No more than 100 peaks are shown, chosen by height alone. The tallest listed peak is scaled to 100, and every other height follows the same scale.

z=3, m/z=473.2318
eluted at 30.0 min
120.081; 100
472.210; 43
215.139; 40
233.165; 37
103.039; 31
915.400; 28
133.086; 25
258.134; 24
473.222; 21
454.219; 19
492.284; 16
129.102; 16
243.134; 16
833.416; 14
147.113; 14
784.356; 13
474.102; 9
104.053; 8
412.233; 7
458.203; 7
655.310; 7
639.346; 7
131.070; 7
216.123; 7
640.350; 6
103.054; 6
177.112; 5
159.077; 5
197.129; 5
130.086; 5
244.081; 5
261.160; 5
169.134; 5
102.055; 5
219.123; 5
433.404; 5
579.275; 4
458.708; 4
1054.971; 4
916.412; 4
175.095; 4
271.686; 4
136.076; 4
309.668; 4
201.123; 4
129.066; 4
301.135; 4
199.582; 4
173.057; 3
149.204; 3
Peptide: FIEIMEQDHQK (prob. 0.99)
Backbone bonds with an ion: 6 of 10 | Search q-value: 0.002 | Source protein: ABC-type transport system, multidrug-family ATP-binding/permease protein (CD630_10840, Q18AT8) | Protein's organism: Clostridioides difficile | Observed mass: 1416.674 Da | Stretches of unproven order: F1-I2, E3-I4, Q7-D8, H9-Q10
Assignments: imm E = 102.06; imm M = 104.05; imm F = 120.08; y1-H2O = 129.10; y1-NH3 = 130.09; y1 = 147.11; internal-IE-CO = 215.14; a2 = 233.17; internal-IE = 243.13; b2 = 261.16; y3 = 412.23; y7++ = 458.20; y7++ isotope = 458.71; y9++ = 579.28; y5 = 655.31; y6 = 784.36; y7 = 915.40; y7 isotope = 916.41

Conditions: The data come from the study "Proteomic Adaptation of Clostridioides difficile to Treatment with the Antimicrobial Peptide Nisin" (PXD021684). Taxon: Clostridioides difficile 630. The study follows the proteome of Clostridioides difficile 630Δerm adapting to a sublethal dose of the antimicrobial peptide nisin. Cultures in three biological replicates were sampled before treatment and 90 and 180 min after nisin addition. Cytosolic and membrane-enriched fractions were analysed separately by gel-based LC-MS/MS. Experimental condition: strain: 630Δerm; genotype: wild type; material: cells; medium: brain heart infusion; treatment: none (control, before nisin); time: 0 min; extract: membrane fraction; method: Q Exactive, top10 DDA. Proteins were cut into peptides with trypsin. MS2 fragmentation method: HCD.